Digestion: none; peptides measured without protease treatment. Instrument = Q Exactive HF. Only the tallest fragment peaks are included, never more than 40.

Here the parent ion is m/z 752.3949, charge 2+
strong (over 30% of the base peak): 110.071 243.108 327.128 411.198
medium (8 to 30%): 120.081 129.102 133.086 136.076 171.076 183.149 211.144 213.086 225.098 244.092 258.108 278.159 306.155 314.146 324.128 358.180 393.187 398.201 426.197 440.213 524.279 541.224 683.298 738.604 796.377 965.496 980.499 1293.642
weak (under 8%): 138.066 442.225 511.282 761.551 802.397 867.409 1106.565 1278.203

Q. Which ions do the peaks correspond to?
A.
* 243.108 = y2+
* 314.146 = y3+
* 411.198 = y4+
* 524.279 = y5+
* 965.496 = y10+
* 1293.642 = y13+
* 211.144 = b2+
* 440.213 = b4+
* 796.377 = b8+
* 980.499 = b10+
* 225.098 = y2-H2O+
* 393.187 = y4-H2O+
* 183.149 = a2+
* 213.086 = internal-PD
* 258.108 = internal-DAA
* 306.155 = internal-PAH
* 327.128 = internal-PDN
* 426.197 = internal-PDNV
* 541.224 = internal-PDNVD
* 110.071 = Imm-H

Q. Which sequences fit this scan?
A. IPDNVDAALALPAHS
Chance of being right: 0.99

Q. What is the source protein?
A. Vitronectin (VTN, P04004), residues 250 to 264.

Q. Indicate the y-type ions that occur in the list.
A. y2, y3, y4, y5, y10 and y13.

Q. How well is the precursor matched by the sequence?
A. The error is +1.6 ppm relative to the theoretical m/z of 752.3937.